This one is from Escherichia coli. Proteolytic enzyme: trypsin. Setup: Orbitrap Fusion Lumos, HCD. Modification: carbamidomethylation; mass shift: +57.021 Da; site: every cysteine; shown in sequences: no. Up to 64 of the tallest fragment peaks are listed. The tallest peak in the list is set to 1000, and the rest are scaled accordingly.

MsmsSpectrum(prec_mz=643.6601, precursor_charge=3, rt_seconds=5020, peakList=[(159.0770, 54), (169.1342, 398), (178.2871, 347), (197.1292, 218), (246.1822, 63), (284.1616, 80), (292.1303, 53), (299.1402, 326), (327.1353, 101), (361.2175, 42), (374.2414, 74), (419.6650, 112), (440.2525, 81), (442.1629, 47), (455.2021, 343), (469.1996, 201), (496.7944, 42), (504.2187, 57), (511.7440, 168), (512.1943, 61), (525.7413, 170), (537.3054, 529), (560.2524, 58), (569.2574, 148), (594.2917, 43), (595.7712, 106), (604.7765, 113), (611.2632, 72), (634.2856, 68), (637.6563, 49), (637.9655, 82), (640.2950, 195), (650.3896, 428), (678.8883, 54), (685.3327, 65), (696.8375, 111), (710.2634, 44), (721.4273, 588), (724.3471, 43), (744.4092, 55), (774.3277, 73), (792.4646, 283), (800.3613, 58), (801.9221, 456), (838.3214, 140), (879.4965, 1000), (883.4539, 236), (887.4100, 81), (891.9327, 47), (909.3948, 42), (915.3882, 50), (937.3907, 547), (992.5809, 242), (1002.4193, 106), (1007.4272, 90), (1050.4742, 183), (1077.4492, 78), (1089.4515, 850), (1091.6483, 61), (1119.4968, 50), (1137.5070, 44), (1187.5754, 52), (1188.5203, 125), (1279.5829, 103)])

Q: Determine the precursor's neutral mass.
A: It is 1927.958 Da, since (m/z − 1.00728) × 3 gives that value.

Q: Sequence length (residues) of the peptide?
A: The peptide has 16 residues.

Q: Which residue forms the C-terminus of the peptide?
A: Lysine (K)

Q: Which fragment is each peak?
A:
246.1822 y2
374.2414 y3
537.3054 y4
650.3896 y5
721.4273 y6
361.2175 y6^2+
792.4646 y7
879.4965 y8
440.2525 y8^2+
992.5809 y9
496.7944 y9^2+
1091.6483 y10
678.8883 y12^2+
744.4092 y13^2+
801.9221 y14^2+
883.4539 y15^2+
327.1353 b2
442.1629 b3
710.2634 b5
838.3214 b6
419.6650 b6^2+
937.3907 b7
469.1996 b7^2+
1050.4742 b8
525.7413 b8^2+
1137.5070 b9
569.2574 b9^2+
604.7765 b10^2+
1279.5829 b11
640.2950 b11^2+
696.8375 b12^2+
891.9327 b15^2+
1119.4968 b9-H2O
560.2524 b9-H2O^2+
595.7712 b10-H2O^2+
299.1402 a2
909.3948 a7
637.6563 precursor-H2O^3+
159.0770 internal-SA
292.1303 internal-YQ
512.1943 internal-DMHQ

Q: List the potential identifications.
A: {"YYDMHQVISAALYQVK": "99%"}